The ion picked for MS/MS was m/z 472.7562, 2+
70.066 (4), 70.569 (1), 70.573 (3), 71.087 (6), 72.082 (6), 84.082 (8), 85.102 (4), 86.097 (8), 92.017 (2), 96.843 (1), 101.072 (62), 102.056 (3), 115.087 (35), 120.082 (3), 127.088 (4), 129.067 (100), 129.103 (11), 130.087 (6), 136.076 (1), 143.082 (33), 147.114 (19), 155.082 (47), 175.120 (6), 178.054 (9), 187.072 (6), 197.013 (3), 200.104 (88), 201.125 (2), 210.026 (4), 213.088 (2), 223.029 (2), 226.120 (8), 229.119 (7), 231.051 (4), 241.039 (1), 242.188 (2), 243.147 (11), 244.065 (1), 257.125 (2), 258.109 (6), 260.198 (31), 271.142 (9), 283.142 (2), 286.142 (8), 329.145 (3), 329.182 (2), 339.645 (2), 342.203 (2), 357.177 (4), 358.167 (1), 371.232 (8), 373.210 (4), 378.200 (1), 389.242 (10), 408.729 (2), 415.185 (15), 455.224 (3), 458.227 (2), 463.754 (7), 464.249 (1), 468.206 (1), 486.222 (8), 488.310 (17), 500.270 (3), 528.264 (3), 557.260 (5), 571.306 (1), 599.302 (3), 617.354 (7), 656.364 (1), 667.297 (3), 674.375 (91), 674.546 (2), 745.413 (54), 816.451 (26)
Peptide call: GAAAGEVEIK - 99%
Modified residues: none
Formula: C40H69N11O15
Explained intensity: 82%
Bonds covered: 8 of 9
Residues whose order the peaks leave open: G1-A2
Fragment assignments: 129.067 [b2]; 674.375 [y6]; 200.104 [b3]; 101.072 [a2]; 745.413 [y7]; 115.087 [int AA-CO]; 143.082 [int AA]; 260.198 [y2]; 816.451 [y8]; 147.114 [y1]; 488.310 [y4]; 415.185 [int GEVE]; 243.147 [a4]; 129.103 [y1-H2O]; 389.242 [y3]; 271.142 [b4]; 84.082 [imm(K-NH3)]; 86.097 [imm(L/I)]; 371.232 [y3-H2O]; 286.142 [int GEV]; 229.119 [int EV]; 463.754 [p-H2O^2]; 617.354 [y5]; 72.082 [imm(V)]; 258.109 [int AGE]; 187.072 [int GE]; 130.087 [y1-NH3]; 373.210 [y7^2]; 357.177 [int AGEV]; 329.145 [int AAGE]; 102.056 [imm(E)]; 242.188 [y2-H2O]; 342.203 [int VEI]; 201.125 [int EV-CO]; 329.182 [y6-NH3^2]; 408.729 [y8^2]; 656.364 [y6-H2O]; 464.249 [p-NH3^2]

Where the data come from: Protease: trypsin. Tandem mass spectra were obtained on Q Exactive.